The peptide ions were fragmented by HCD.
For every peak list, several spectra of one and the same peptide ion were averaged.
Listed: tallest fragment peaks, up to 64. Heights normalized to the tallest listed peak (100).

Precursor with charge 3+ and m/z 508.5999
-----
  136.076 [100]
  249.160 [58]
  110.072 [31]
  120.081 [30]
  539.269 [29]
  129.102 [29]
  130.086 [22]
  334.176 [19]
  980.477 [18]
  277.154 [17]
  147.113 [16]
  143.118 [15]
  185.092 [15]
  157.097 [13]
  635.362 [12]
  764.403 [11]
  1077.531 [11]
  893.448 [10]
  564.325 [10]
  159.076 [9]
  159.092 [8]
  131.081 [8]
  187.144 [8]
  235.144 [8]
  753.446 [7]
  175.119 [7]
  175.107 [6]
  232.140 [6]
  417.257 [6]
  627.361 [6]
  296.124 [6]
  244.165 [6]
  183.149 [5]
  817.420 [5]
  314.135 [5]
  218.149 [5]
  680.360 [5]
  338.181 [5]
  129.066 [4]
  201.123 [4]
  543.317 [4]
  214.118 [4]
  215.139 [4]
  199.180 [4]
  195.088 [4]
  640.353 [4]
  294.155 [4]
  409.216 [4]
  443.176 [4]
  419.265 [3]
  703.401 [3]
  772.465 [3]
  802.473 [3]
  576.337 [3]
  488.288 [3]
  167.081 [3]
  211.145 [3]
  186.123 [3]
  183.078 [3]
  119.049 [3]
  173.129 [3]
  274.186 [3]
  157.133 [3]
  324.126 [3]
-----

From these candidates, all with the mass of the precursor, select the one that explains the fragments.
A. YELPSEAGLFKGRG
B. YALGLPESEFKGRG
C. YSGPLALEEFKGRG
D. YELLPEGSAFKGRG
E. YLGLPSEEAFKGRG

E; YLGLPSEEAFKGRG. Matched b and y ion counts: 3 for A, 3 for B, 3 for C, 4 for D and 11 for E.

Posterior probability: 99%
Interpreted peaks: imm(F) 120.081 | imm(Y) 136.076 | int PS-CO 157.097 | int PS-H2O 167.081 | int LP-CO 183.149 | int PS 185.092 | int KG 186.123 | int LP 211.145 | y2 232.140 | a2 249.160 | b2 277.154 | int PSE-H2O 296.124 | int PSE 314.135 | b3 334.176 | y4 417.257 | int PSEE 443.176 | y10^2 539.269 | y5 564.325 | y6 635.362 | y7 764.403 | y8 893.448 | y9 980.477 | y10 1077.531